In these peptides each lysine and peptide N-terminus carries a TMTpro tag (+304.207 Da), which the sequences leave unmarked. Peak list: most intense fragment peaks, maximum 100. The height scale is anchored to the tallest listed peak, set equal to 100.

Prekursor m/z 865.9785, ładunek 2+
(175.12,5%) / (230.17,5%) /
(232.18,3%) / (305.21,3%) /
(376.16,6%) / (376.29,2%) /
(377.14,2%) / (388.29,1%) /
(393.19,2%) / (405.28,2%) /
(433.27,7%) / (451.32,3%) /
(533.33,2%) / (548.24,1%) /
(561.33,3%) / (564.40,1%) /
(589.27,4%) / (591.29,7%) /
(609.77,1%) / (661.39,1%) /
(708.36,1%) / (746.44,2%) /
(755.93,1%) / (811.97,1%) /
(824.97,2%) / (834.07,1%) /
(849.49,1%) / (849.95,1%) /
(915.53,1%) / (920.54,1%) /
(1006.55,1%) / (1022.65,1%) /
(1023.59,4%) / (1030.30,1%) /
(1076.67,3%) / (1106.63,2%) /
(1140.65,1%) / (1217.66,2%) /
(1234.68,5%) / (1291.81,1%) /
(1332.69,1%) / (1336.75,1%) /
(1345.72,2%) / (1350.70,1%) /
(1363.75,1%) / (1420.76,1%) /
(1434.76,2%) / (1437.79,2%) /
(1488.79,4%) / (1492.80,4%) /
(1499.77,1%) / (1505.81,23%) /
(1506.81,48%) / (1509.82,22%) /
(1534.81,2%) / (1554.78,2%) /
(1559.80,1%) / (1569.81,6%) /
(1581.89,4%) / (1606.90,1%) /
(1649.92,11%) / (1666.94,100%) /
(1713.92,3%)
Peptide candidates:
#1 QQM[+15.9949]KPTW[+31.9898]R - 0.40
Ions assigned: y1 175.12 | y2 393.19 | y4 591.29 | y5 1023.59 | b1 433.27 | b2 561.33 | b3 708.36 | y2-NH3 376.16 | y5-NH3 1006.55 | y6-CH4SO 1106.63 | y7-CH4SO 1234.68 | b4-CH4SO 1076.67 | a1 405.28 | a2 533.33 | intact tag 305.21

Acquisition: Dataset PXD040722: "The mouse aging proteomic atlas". Species: Mus musculus. Sample details: strain: C57BL/6J; genotype: wild type; mixed in run: ages 6, 15, 24 and 30 months. Enzymatic digestion was performed using trypsin. Instrument = Orbitrap Fusion Lumos.